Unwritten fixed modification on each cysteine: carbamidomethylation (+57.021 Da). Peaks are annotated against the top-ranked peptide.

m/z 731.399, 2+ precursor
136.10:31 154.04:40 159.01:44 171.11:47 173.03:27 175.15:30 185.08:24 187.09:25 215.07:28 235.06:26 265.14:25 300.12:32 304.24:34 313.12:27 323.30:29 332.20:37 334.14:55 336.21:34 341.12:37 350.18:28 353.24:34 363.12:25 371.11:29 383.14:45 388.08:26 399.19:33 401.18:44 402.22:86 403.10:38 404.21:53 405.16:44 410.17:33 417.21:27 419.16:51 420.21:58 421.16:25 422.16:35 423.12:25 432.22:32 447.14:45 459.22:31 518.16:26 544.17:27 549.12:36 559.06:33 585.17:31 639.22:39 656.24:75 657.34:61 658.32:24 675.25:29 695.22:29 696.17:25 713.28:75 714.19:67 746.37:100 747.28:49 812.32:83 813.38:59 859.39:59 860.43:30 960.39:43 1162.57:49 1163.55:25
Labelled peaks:
- 175.15: y1
- 402.22: y4
- 675.25: y7
- 746.37: y8
- 859.39: y9
- 960.39: y10
- 1162.57: y12
- 187.09: b2
- 300.12: b3
- 401.18: b4
- 215.07: y2-NH3
- 383.14: b4-H2O
- 159.01: a2
- 747.28: y8 M+1
- 860.43: y9 M+1
- 1163.55: y12 M+1
Peptide call: SVLTTTIASADLGGR
Probability correct: 99%
Formula: C61H108N18O23
Calculated monoisotopic mass: 1460.7835 Da
Bonds covered: 9 of 14
Protein match: Phycobilisome protein (Tery_0983, Q117G1)
Residues: 3-17
Organism: Trichodesmium erythraeum

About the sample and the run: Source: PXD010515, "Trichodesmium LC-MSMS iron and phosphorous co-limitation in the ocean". This one is from Trichodesmium erythraeum IMS101. Trichodesmium erythraeum IMS101 was grown under replete, iron-limited, phosphorus-limited and Fe/P co-limited conditions. Cell lines had been selected under 380 or 750 ppm CO2 for about 7 years. The study compares label-free proteomes across nutrient and CO2 treatments with three biological replicates each. Sample details: strain: IMS101. Protease: trypsin. Spectra from Orbitrap Fusion. Expect fragment mass errors of up to 0.5 m/z.